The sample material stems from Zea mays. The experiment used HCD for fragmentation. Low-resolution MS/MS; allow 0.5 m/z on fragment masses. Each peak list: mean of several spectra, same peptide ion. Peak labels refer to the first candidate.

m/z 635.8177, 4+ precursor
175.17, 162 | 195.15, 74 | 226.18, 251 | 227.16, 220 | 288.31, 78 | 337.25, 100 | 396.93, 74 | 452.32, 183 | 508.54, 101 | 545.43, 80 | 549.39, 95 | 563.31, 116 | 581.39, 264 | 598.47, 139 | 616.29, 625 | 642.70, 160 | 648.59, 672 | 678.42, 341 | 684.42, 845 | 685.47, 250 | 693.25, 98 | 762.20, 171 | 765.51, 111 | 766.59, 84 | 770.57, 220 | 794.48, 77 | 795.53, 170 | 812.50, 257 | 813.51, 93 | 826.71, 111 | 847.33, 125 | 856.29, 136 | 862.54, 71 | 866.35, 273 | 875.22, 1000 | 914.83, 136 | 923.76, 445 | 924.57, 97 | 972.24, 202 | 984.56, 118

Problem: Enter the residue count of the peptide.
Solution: 23 residues in total.

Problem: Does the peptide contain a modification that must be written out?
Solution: No, none.

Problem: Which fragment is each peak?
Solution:
ion	m/z
y1	175.17
b2-H2O	226.18
y2	288.31
b7²⁺	396.93
b4-NH3	452.32
y14³⁺	508.54
b5-NH3	581.39
b5	598.47
b11²⁺ or y17³⁺	616.29
y18³⁺	648.59
b6-NH3	678.42
y6	684.42
y6+i	685.47
y14²⁺	762.20
y7-H2O	794.48
y7-NH3	795.53
y7	812.50
y7+i	813.51
y15²⁺	826.71
y16²⁺	875.22
y17²⁺	923.76
y18²⁺	972.24
y9	984.56

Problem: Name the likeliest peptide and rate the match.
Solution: QDKPEPPPEGRLPDATQGSDHLR 99%

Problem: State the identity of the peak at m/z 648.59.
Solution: Peak at m/z 648.59, assigned y18³⁺: the last 18 residues (PPPEGRLPDATQGSDHLR), charge 3+.

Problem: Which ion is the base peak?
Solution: For m/z 875.22, the assignment is y16²⁺: the last 16 residues (PEGRLPDATQGSDHLR), charge 2+.

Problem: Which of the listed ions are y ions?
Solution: y1, y2, y6, y7, y9, y14, y15, y16, y17 and y18.